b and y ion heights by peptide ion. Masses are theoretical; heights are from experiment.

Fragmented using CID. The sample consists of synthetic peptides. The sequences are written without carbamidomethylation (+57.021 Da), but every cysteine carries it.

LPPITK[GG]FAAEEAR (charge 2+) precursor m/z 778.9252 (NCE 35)
• 722.383 — 100 "y12++"
• 673.857 — 39 "y11++"
• 1346.706 — 31 "y11"
• 793.384 — 13 "y7"
• 1136.569 — 12 "y9"
• 575.278 — 8 "y5"
• 646.315 — 8 "y6"
• 1035.522 — 8 "y8"
• 764.466 — 7 "b6"
• 504.241 — 6 "y4"
• 982.572 — 6 "b8"
• 375.199 — 5 "y3"
• 568.788 — 4 "y9++"
• 911.535 — 4 "b7"
• 1311.694 — 4 "b11"
• 246.156 — 3 "y2"
• 421.281 — 3 "b4"
• 1053.609 — 3 "b9"
• 1182.652 — 3 "b10"
• 1249.654 — 3 "y10"
• 308.197 — 2 "b3"
• 522.329 — 2 "b5"
• 591.830 — 2 "b10++"
• 1382.731 — 2 "b12"
• 518.265 — 1 "y8++"
• 656.351 — 1 "b11++"

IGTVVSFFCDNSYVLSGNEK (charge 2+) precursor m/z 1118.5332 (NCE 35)
• 1532.669 — 100 "y13"
• 1766.769 — 99 "y15"
• 647.336 — 88 "y6"
• 1385.600 — 87 "y12"
• 534.252 — 60 "y5"
• 746.404 — 50 "y7"
• 1679.737 — 46 "y14"
• 1225.570 — 41 "y11"
• 909.468 — 28 "y8"
• 1589.730 — 27 "b14"
• 447.220 — 23 "y4"
• 996.500 — 23 "y9"
• 1702.815 — 20 "b15"
• 470.297 — 19 "b5"
• 1110.543 — 18 "y10"
• 1865.837 — 18 "y16"
• 933.422 — 16 "y16++"
• 1490.662 — 11 "b13"
• 1240.567 — 10 "b11"
• 704.398 — 8 "b7"
• 1327.599 — 8 "b12"
• 1789.847 — 7 "b16"
• 851.466 — 6 "b8"
• 982.957 — 6 "y17++"
• 1011.497 — 6 "b9"
• 1033.480 — 5 "y18++"
• 371.229 — 4 "b4"
• 1960.911 — 4 "b18"
• 390.198 — 3 "y3"
• 557.329 — 3 "b6"
• 883.888 — 3 "y15++"
• 1126.524 — 3 "b10"
• 555.775 — 2 "y10++"
• 693.304 — 2 "y12++"
• 766.838 — 2 "y13++"
• 1846.868 — 2 "b17"
• 613.288 — 1 "y11++"
• 840.372 — 1 "y14++"
• 1061.991 — 1 "y19++"

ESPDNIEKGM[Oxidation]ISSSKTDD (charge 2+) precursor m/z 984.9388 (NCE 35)
• 918.420 — 100 "b17++"
• 876.901 — 96 "y16++"
• 770.862 — 49 "y14++"
• 920.417 — 42 "y17++"
• 739.310 — 38 "y7"
• 852.395 — 31 "y8"
• 1056.451 — 27 "y10"
• 1184.546 — 24 "y11"
• 810.383 — 18 "b15++"
• 860.907 — 13 "b16++"
• 1313.589 — 13 "y12"
• 652.278 — 11 "y6"
• 1230.567 — 11 "b11"
• 478.214 — 9 "y4"
• 565.246 — 9 "y5"
• 702.819 — 7 "b13++"
• 785.331 — 7 "b7"
• 828.375 — 7 "y15++"
• 913.426 — 7 "b8"
• 1117.483 — 7 "b10"
• 1317.599 — 7 "b12"
• 1426.673 — 7 "y13"
• 657.298 — 4 "y12++"
• 713.840 — 4 "y13++"
• 1404.631 — 4 "b13"
• 485.727 — 2 "b9++"
• 746.335 — 2 "b14++"
• 970.448 — 2 "b9"
• 1491.663 — 2 "b14"

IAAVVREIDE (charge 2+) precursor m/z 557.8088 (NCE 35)
• 852.530 — 100 "b8"
• 760.384 — 73 "y6"
• 930.489 — 61 "y8"
• 263.087 — 47 "y2"
• 484.282 — 32 "b9++"
• 661.315 — 29 "y5"
• 967.557 — 26 "b9"
• 859.452 — 23 "y7"
• 185.128 — 20 "b2"
• 355.234 — 20 "b4"
• 256.166 — 19 "b3"
• 454.302 — 11 "b5"
• 739.446 — 10 "b7"
• 610.404 — 9 "b6"
• 465.748 — 8 "y8++"
• 426.769 — 7 "b8++"
• 1001.526 — 7 "y9"
• 505.214 — 6 "y4"
• 376.171 — 3 "y3"
• 501.267 — 2 "y9++"

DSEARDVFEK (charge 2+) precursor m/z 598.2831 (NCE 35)
• 540.770 — 100 "y9++"
• 432.732 — 32 "y7++"
• 1049.453 — 32 "b9"
• 674.274 — 31 "b6"
• 522.292 — 27 "y4"
• 920.411 — 25 "b8"
• 773.342 — 16 "b7"
• 423.224 — 11 "y3"
• 559.247 — 7 "b5"
• 276.155 — 5 "y2"
• 864.457 — 4 "y7"
• 637.319 — 3 "y5"
• 497.254 — 2 "y8++"
• 793.420 — 2 "y6"
• 993.500 — 2 "y8"
• 460.709 — 1 "b8++"
• 525.230 — 1 "b9++"

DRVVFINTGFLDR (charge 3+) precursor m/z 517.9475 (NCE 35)
• 473.261 — 100 "b8++"
• 403.230 — 97 "y3"
• 501.772 — 90 "b9++"
• 607.320 — 60 "y5"
• 617.341 — 59 "b5"
• 730.425 — 52 "b6"
• 550.298 — 44 "y4"
• 575.306 — 29 "b10++"
• 470.272 — 27 "b4"
• 844.468 — 25 "b7"
• 365.716 — 24 "b6++"
• 411.709 — 21 "y7++"
• 422.737 — 19 "b7++"
• 290.146 — 14 "y2"
• 175.119 — 13 "y1"
• 468.251 — 13 "y8++"
• 708.367 — 13 "y6"
• 354.687 — 11 "y6++"
• 822.410 — 10 "y7"
• 631.848 — 8 "b11++"
• 371.204 — 6 "b3"
• 541.785 — 6 "y9++"
• 272.135 — 5 "b2"
• 275.653 — 5 "y4++"
• 309.174 — 5 "b5++"
• 640.854 — 5 "y11++"
• 689.362 — 5 "b12++"
• 304.164 — 3 "y5++"
• 591.319 — 3 "y10++"
• 718.904 — 3 "y12++"